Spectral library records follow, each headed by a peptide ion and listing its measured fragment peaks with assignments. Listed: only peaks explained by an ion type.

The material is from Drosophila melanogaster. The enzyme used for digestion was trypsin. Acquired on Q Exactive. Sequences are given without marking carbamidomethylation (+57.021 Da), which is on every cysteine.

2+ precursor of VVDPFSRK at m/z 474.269
mass=70.066, height=13 imm. P
mass=72.081, height=100 imm. V
mass=84.081, height=12 imm. K-NH3
mass=120.080, height=7 imm. F
mass=129.102, height=21 y1-H2O
mass=130.086, height=3 y1-NH3
mass=147.113, height=6 y1
mass=171.149, height=96 a2
mass=199.144, height=35 b2
mass=215.103, height=5 internal VD
mass=314.171, height=16 b3
mass=317.687, height=50 y5²⁺
mass=375.200, height=21 y6²⁺
mass=390.247, height=4 y3
mass=424.734, height=9 y7²⁺
mass=488.259, height=2 internal PFSR
mass=537.313, height=11 y4
mass=634.367, height=88 y5
mass=749.394, height=31 y6
mass=848.462, height=4 y7
Match confidence: secure

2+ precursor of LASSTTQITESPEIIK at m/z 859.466
mass=129.102, height=34 y1-H2O
mass=147.113, height=15 y1
mass=157.134, height=7 a2
mass=185.129, height=16 b2
mass=217.082, height=7 internal ES
mass=260.197, height=16 y2
mass=272.160, height=13 b3
mass=373.281, height=11 y3
mass=599.374, height=43 y5
mass=686.409, height=33 y6
mass=689.348, height=13 b7
mass=815.452, height=26 y7
mass=916.498, height=100 y8
mass=1029.581, height=65 y9
mass=1140.621, height=16 y10-NH3
mass=1157.647, height=31 y10
mass=1258.687, height=49 y11
mass=1359.740, height=20 y12
mass=1533.793, height=17 y14
Match confidence: secure

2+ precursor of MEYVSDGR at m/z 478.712
mass=72.081, height=27 imm. V
mass=104.053, height=26 imm. M
mass=112.087, height=16 imm. R-NH3
mass=136.076, height=19 imm. Y
mass=157.108, height=7 y1-H2O
mass=158.092, height=15 y1-NH3
mass=175.119, height=100 y1
mass=232.140, height=21 y2
mass=233.095, height=28 a2
mass=261.090, height=26 b2
mass=434.199, height=18 y4
mass=533.268, height=17 y5
mass=696.333, height=34 y6
Match confidence: secure

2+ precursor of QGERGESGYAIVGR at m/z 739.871
mass=136.076, height=4 imm. Y
mass=175.119, height=12 y1
mass=331.207, height=4 y3
mass=515.331, height=3 y5
mass=518.228, height=13 b10²⁺
mass=574.766, height=3 b11²⁺
mass=582.809, height=11 y11²⁺
mass=730.867, height=72 prec-H2O²⁺
mass=731.359, height=100 prec-NH3²⁺
mass=822.448, height=10 y8
mass=990.491, height=5 y10-H2O
mass=1008.502, height=10 y10
mass=1035.452, height=12 b10
mass=1148.541, height=10 b11
Match confidence: secure

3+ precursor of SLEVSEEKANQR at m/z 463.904
mass=102.055, height=5 imm. E
mass=173.128, height=100 a2
mass=175.119, height=5 y1
mass=183.113, height=6 b2-H2O
mass=186.087, height=5 internal AN
mass=189.086, height=3 internal SE-CO
mass=201.123, height=36 b2
mass=217.082, height=5 internal SE
mass=229.118, height=5 internal EV
mass=330.165, height=4 b3
mass=346.125, height=3 internal SEE
mass=364.195, height=4 y6-H2O²⁺
mass=373.201, height=4 y6²⁺
mass=417.221, height=6 y3
mass=428.718, height=4 y7-H2O²⁺
mass=437.723, height=3 y7²⁺
mass=472.234, height=2 y8-H2O²⁺
mass=481.239, height=32 y8²⁺
mass=488.258, height=18 y4
mass=530.773, height=20 y9²⁺
mass=586.289, height=21 y10-H2O²⁺
mass=595.294, height=35 y10²⁺
mass=616.352, height=13 y5
mass=745.396, height=13 y6
mass=874.441, height=6 y7
mass=961.470, height=21 y8
Match confidence: secure